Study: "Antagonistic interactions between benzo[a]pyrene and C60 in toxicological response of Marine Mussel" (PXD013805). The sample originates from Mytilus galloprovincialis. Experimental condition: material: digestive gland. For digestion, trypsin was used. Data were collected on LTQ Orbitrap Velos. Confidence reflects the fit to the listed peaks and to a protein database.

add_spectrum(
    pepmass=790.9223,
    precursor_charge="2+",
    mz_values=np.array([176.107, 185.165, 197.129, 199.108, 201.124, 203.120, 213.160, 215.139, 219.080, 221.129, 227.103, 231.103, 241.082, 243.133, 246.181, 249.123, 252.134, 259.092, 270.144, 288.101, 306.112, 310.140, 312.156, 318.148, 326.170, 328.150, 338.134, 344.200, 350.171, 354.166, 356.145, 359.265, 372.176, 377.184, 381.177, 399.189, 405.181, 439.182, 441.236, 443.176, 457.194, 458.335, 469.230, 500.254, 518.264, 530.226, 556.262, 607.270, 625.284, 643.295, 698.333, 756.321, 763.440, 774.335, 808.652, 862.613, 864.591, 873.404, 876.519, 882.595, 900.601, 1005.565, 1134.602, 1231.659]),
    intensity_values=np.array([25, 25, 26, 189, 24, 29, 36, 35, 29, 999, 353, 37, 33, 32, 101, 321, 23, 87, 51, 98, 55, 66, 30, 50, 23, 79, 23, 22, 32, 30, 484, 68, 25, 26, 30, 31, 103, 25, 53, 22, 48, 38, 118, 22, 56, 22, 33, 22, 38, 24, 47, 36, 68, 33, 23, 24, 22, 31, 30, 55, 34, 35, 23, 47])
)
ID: TFTPEEISSMVLVK (very high)
Elemental formula: C71H117N15O23S
Theoretical neutral mass: 1579.8167 Da
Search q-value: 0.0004
Precursor neutral mass: 1579.830 Da
Order taken from the database: T1-F2, S8-M10, V13-K14
What each peak is: [(246.181, "y2"), (359.265, "y3"), (458.335, "y4"), (763.440, "y7"), (876.519, "y8"), (1005.565, "y9"), (1134.602, "y10"), (1231.659, "y11"), (249.123, "b2"), (350.171, "b3"), (221.129, "a2"), (288.101, "internal SSM-H2O"), (306.112, "internal SSM"), (310.140, "internal TPE-H2O"), (318.148, "internal SMV"), (328.150, "internal TPE"), (338.134, "internal PEE-H2O"), (344.200, "internal MVL"), (354.166, "internal EEI-H2O"), (356.145, "internal PEE"), (372.176, "internal EEI"), (405.181, "internal SSMV"), (457.194, "internal TPEE"), (469.230, "internal PEEI"), (556.262, "internal PEEIS"), (643.295, "internal PEEISS")]